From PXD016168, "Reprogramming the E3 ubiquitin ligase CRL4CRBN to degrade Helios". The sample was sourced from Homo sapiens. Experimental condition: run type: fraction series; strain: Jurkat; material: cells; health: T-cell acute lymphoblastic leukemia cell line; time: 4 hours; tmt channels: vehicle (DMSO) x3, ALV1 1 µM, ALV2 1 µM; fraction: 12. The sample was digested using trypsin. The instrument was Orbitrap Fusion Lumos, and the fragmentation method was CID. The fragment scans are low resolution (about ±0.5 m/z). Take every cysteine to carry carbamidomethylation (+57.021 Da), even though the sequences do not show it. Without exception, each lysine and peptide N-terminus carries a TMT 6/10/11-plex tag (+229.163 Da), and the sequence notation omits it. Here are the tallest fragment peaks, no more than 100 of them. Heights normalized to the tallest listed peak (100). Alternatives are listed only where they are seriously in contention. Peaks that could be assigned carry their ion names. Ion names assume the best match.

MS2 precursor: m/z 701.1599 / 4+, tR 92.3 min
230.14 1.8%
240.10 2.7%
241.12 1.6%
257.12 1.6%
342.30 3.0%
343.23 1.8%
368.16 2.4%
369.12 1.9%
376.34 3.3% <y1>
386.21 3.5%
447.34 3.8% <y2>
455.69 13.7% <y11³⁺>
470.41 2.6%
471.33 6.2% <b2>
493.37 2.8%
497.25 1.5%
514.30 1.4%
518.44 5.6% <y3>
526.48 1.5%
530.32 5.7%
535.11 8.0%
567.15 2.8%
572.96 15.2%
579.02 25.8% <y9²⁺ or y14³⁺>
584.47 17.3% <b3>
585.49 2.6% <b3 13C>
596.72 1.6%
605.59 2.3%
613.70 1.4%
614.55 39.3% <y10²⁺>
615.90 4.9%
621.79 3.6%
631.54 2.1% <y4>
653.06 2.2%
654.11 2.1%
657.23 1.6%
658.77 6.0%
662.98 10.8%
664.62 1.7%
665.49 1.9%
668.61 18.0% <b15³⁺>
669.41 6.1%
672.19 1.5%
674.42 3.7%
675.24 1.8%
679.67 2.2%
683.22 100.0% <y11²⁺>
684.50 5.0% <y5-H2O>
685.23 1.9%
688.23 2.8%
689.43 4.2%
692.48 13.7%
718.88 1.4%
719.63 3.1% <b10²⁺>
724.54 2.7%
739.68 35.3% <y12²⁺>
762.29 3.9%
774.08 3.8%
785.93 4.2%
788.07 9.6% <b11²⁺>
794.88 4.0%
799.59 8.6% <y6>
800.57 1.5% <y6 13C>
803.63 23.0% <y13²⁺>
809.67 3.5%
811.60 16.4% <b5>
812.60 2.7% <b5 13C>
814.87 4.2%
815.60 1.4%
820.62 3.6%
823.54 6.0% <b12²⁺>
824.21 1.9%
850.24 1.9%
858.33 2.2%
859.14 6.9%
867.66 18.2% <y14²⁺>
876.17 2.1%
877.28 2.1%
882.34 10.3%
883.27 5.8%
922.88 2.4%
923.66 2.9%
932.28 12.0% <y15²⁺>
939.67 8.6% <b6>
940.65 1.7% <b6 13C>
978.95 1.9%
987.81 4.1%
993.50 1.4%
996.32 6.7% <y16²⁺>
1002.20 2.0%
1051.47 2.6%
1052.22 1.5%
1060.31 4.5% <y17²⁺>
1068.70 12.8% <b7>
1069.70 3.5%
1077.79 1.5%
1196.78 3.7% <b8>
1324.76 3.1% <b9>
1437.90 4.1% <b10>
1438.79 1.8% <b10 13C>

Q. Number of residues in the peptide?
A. It contains 21 residues.

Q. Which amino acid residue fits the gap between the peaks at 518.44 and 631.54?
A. The gap is 113.10, which matches leucine or isoleucine (L/I), residue mass 113.08.

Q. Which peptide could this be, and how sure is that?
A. LQIVQQEQQLHASNRPALAAK, firm